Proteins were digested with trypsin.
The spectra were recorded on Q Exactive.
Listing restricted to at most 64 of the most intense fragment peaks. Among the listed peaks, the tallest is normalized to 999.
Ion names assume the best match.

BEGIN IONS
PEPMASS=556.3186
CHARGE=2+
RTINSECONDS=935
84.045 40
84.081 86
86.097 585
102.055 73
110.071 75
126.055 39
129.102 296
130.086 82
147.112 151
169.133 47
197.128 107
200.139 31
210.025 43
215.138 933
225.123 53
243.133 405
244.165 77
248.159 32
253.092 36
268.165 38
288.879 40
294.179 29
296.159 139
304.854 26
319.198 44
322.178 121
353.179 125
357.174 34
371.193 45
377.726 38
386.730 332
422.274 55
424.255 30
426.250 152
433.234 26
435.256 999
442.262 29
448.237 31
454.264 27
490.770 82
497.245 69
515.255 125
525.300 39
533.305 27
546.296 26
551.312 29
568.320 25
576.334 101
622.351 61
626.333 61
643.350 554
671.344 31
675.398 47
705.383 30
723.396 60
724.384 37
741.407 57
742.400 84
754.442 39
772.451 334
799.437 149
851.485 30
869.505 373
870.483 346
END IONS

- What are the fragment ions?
  y1 +K	147.11
y2 +T	248.16
y3 +A	319.20
y4 +E	448.24
y5 +K	576.33
y6 +V	675.40
y7 +P	772.45
y7++	386.73
y8 +P	869.51
y8++	435.26
b2 +IE	243.13
y1-H2O	129.10
y1-NH3	130.09
y7-H2O	754.44
y7-H2O++	377.73
y8-H2O++	426.25
y9-H2O++	490.77
b2-H2O	225.12
b3-H2O	322.18
a2	215.14
PV-CO internal	169.13
PV internal	197.13
PPV internal	294.18
PPVK internal	422.27
PVKE internal	454.26
PVKEA internal	525.30
PPVKE internal	551.31
PPVKEA internal	622.35
immonium E-H2O	84.05
immonium K-NH3	84.08
immonium L/I	86.10
immonium E	102.06

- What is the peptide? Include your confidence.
    IEPPVKEATK, 0.99
Likely interfering peptide: ELAGVPARGDK (2+, m/z 556.80): b4 371.19, y5 546.30, y6 643.35, y8 799.44